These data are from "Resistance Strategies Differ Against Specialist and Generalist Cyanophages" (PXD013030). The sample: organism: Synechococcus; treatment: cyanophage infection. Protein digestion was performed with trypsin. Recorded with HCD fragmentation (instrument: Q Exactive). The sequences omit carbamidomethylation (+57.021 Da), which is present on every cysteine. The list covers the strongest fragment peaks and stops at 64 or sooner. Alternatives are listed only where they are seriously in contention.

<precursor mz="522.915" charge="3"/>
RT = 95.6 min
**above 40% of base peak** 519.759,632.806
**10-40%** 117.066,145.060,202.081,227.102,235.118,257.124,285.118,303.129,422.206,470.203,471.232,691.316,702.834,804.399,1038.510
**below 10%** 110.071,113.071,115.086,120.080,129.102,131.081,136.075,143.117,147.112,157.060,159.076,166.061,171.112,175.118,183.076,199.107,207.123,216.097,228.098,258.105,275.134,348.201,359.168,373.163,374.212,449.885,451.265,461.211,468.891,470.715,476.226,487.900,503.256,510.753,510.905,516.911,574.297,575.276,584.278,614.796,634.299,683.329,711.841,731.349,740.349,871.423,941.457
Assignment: SGGTPEPHLGMEQAR, 0.99
Chemical formula: C64H103N21O23S
Matched intensity: 81%
Backbone bonds with an ion: 13 of 14
Observed mass: 1565.723 Da
Residues the ladder does not order: Q13-A14
Annotation: [(110.071, "imm H"), (117.066, "a2"), (131.081, "internal GT-CO"), (143.117, "internal LG-CO"), (145.060, "b2"), (159.076, "internal GT"), (171.112, "internal LG"), (175.118, "y1"), (199.107, "internal TP"), (202.081, "b3"), (207.123, "internal PH-CO"), (216.097, "internal GGT"), (227.102, "internal PE"), (235.118, "internal PH"), (258.105, "internal EQ"), (275.134, "a4"), (285.118, "b4-H2O"), (303.129, "b4"), (348.201, "internal PHL"), (373.163, "b8-H2O^2"), (374.212, "y3"), (461.211, "internal PEPH"), (471.232, "y8^2"), (503.256, "y4"), (510.753, "y9-H2O^2"), (516.911, "parent-H2O^3"), (519.759, "y9^2"), (574.297, "internal PEPHL"), (575.276, "y10-H2O^2"), (584.278, "y10^2"), (632.806, "y11^2"), (634.299, "y5"), (683.329, "y12^2"), (691.316, "y6"), (702.834, "y13-H2O^2"), (711.841, "y13^2"), (731.349, "y14-H2O^2"), (740.349, "y14^2"), (804.399, "y7"), (941.457, "y8"), (1038.510, "y9")]